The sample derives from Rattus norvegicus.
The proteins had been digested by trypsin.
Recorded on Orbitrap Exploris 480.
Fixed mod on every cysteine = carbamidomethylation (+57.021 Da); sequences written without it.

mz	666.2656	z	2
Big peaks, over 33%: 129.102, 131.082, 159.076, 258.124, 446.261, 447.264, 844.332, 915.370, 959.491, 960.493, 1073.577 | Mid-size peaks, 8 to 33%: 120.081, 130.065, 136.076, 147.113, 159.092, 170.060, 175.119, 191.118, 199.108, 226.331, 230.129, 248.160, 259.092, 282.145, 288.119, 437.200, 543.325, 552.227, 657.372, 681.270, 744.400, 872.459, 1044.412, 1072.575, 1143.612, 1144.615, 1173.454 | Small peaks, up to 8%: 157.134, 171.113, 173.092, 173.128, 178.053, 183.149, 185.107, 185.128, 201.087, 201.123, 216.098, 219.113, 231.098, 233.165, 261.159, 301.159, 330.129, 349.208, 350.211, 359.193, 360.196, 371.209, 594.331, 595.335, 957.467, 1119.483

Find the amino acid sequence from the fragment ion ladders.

Neutral mass 1330.517 Da (precursor m/z 666.2656, 2+).

Reading the y ions from the C-terminus, with water plus a proton (19.018) as the start:
y1 175.119: +156.101 = R
y3 437.200: +262.081 = a gap that may be D + F, or D + M(+15.99), or M + M (this step gives no order)
y4 552.227: +115.027 = D
y5 681.270: +129.043 = E
y6 844.332: +163.062 = Y
y7 915.370: +71.038 = A
y8 1044.412: +129.042 = E
y9 1173.454: +129.042 = E
What remains between the final y ion and the whole peptide (MH+)? 158.07 = a gap that may be A + S, or G + T (this step gives no order)

The b series goes from the N-terminus, and its starting value is a proton (1.007):
b2 159.076: +158.069 = a gap that may be A + S, or G + T (this step gives no order)
b3 288.119: +129.043 = E

Partial sequence: [158.069 Da]EEAYED[262.081 Da]R.

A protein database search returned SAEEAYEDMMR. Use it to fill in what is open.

158.069 Da is SA, whose residues add up to 158.069.
262.081 Da is MM, whose residues add up to 262.081.
Calculated mass 1330.517 Da; observed 1330.517 Da.

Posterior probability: 99%
Peak identities: 175.119 [y1]; 437.200 [y3]; 552.227 [y4]; 681.270 [y5]; 844.332 [y6]; 915.370 [y7]; 1044.412 [y8]; 1173.454 [y9]; 159.076 [b2]; 288.119 [b3]; 131.082 [a2]; 330.129 [int. AEE]; 136.076 [imm. Y]
Probably co-isolated: WALSQSNPSALR (2+), giving 258.124 [b2]; 371.209 [b3]; 543.325 [y5]; 657.372 [y6]; 744.400 [y7]; 872.459 [y8]; 959.491 [y9]; 1072.575 [y10]; 1143.612 [y11]